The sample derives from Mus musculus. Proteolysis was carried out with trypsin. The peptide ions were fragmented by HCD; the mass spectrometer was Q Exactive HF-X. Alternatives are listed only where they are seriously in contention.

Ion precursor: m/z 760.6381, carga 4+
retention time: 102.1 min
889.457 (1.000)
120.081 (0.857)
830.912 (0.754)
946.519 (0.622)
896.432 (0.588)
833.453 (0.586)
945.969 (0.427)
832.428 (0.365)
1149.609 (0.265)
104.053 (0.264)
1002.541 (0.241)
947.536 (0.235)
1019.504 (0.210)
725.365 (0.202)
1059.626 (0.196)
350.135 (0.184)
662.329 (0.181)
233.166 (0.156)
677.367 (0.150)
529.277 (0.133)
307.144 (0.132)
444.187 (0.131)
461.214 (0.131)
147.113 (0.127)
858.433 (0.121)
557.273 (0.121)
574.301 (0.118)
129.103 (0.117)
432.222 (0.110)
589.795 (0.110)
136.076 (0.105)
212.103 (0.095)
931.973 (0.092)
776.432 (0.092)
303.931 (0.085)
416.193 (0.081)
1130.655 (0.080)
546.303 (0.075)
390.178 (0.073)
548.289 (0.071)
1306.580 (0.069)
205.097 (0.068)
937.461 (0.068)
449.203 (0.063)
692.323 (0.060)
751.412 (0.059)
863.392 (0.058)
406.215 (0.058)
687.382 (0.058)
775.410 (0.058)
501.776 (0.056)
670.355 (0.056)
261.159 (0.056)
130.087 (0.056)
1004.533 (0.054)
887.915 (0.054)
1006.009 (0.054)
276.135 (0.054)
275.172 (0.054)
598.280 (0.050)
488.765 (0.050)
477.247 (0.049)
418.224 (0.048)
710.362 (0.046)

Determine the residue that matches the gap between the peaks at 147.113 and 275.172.
The gap amounts to 128.059; the matching residue is glutamine (Q) at residue mass 128.059.

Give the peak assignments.
y1 +K 147.113, y2 +Q 275.172, y4 +C(+57.02)L 548.289, y5 +N 662.329, y6 +I 775.410, y7 +G 832.428, y8 +G 889.457, y9 +I 1002.541, y9++ 501.776, y10 +F 1149.609, b3 +SDF 350.135, b4 +V 449.203, b6 +KD 692.323, b12++ 725.365, b14++ +PN 830.912, b15++ +M 896.432, b16++ +V 945.969, b17++ +F 1019.504, y1-H2O 129.103, y1-NH3 130.087, b15-NH3++ 887.915, b16-NH3++ 937.461, internal PN 212.103, internal FI-CO 233.166, internal FI 261.159, Imm-M 104.053, Imm-F 120.081, Imm-Y 136.076

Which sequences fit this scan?
SDFVKDYPRPIMPNMVFIGGINC(+57.02)LQK 0.99
Probably co-isolated: FGANAILGVSLAVC(+57.02)K (2+), giving b2 205.097, b3 276.135, y2 307.144, b4 390.178, y3 406.215, b5 461.214, y4 477.247, b6 574.301, y6 677.367, b7 687.382, y7 776.432, y8 833.453, y10 1059.626, y11 1130.655